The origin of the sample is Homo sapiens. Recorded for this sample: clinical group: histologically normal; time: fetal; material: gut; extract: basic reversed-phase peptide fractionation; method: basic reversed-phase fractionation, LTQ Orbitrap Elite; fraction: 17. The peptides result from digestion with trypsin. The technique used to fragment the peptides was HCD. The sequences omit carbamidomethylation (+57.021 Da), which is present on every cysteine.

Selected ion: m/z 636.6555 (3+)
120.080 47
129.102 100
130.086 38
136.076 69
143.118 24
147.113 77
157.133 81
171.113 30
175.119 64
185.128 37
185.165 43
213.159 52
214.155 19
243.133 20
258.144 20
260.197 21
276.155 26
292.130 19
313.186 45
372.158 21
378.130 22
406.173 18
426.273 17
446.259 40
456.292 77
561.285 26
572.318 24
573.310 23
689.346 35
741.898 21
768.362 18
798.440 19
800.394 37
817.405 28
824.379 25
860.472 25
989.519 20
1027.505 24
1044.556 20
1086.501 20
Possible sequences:
- AIQIM(ox)YQNLQQDGLEK (near certain, 99%)
PTMs: oxidation on M5
Chemical formula: C82H134N22O28S
Theoretical neutral mass: 1906.9459 Da
Error: -0.6 ppm
Share of listed intensity explained: 57%
Protein's organism: Homo sapiens
Measured neutral mass: 1906.945 Da
Residues whose order the peaks leave open: A1-I2, Y6-L9, G13-L14
Ion assignments:
129.10  y1-18
130.09  y1-17
136.08  immonium Y
143.12  internal-GL-28
147.11  y1
157.13  a2
171.11  internal-GL
185.13  b2
243.13  internal-LE
258.14  y2-18
276.16  y2
292.13  internal-YQ
313.19  b3
406.17  internal-YQN
426.27  b4
446.26  y4
561.29  y5
573.31  b5
689.35  y6
817.41  y7
1027.51  y9-17